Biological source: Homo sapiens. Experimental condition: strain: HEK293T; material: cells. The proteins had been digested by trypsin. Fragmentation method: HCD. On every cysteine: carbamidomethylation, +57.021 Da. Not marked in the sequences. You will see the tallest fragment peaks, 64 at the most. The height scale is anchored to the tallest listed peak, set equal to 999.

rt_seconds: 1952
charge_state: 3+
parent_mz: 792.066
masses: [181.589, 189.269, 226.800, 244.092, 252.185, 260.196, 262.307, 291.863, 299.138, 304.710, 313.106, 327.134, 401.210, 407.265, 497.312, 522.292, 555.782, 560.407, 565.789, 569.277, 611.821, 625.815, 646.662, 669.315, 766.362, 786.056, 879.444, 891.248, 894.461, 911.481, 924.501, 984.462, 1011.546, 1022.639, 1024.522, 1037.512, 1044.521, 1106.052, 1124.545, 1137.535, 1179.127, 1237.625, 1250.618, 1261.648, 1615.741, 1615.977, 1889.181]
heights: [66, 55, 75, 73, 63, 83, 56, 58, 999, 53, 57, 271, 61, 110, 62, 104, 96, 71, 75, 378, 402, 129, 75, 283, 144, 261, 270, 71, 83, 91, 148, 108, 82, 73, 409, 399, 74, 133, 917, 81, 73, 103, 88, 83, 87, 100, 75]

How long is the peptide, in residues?
Its length is 19 residues.

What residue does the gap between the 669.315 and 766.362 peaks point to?
Measured gap 97.047 versus residue mass 97.053: a match to proline (P).

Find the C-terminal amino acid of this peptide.
It is lysine (K).

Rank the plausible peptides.
YYWRPKNEISGTLEDDFLK [firm]

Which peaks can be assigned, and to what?
260.196: y2, 407.265: y3, 522.292: y4, 879.444: y7, 1037.512: y9, 1124.545: y10, 1237.625: y11, 1024.522: y17 2+, 1106.052: y18 2+, 327.134: b2, 669.315: b4, 766.362: b5, 894.461: b6, 1137.535: b8, 569.277: b8 2+, 1250.618: b9, 625.815: b9 2+, 984.462: b16 2+, 299.138: a2, 786.056: precursor-H2O 3+, 244.092: internal NE

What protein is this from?
Uncharacterized protein NKAPD1 (NKAPD1, Q6ZUT1), residues 71 to 89.

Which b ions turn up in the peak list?
b2, b4, b5, b6, b8, b9 and b16.